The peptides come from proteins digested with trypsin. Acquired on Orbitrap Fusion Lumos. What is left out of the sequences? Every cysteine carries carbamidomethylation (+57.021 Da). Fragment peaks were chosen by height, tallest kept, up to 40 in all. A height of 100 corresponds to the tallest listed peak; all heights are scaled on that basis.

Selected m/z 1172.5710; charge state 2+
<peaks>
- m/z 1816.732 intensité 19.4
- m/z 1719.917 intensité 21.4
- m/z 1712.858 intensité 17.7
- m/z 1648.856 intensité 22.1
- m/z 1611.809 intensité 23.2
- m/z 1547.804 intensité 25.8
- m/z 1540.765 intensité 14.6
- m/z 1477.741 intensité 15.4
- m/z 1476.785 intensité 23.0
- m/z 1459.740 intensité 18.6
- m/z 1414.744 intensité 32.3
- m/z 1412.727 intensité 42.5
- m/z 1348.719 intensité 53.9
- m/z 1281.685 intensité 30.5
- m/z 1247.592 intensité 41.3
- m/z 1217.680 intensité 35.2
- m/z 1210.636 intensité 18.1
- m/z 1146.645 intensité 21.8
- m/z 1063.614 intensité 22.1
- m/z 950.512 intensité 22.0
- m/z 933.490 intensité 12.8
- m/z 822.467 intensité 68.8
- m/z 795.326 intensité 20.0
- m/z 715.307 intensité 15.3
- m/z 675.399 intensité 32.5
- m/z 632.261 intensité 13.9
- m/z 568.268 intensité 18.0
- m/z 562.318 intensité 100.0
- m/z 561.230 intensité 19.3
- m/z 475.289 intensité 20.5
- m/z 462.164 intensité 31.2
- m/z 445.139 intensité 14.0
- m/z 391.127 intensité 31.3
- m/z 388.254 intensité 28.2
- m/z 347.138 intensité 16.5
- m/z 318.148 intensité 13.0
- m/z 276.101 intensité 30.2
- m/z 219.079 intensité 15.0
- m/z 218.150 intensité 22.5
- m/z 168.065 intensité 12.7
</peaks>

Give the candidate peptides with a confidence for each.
{"VAM[Oxidation]QDATAQMAM[Oxidation]LQFISSGLAK": "99%"}

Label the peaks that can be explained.
y_2	218.15
AM[Oxidation] internal	219.08
M[Oxidation]Q internal	276.10
b_3	318.15
AM[Oxidation]Q internal	347.14
y_4	388.25
M[Oxidation]QD internal	391.13
AM[Oxidation]QD internal	462.16
y_5	475.29
b_5	561.23
y_6	562.32
b_6-CH4SO	568.27
b_6	632.26
y_7	675.40
b_7-H2O	715.31
y_8	822.47
y_9-NH3	933.49
y_9	950.51
y_10	1063.61
y_11-CH4SO	1146.65
y_11	1210.64
y_12-CH4SO	1217.68
y_12	1281.69
y_13-CH4SO	1348.72
y_13	1412.73
y_14-CH4SO	1476.79
y_14	1540.77
y_15	1611.81
y_16-CH4SO	1648.86
y_16	1712.86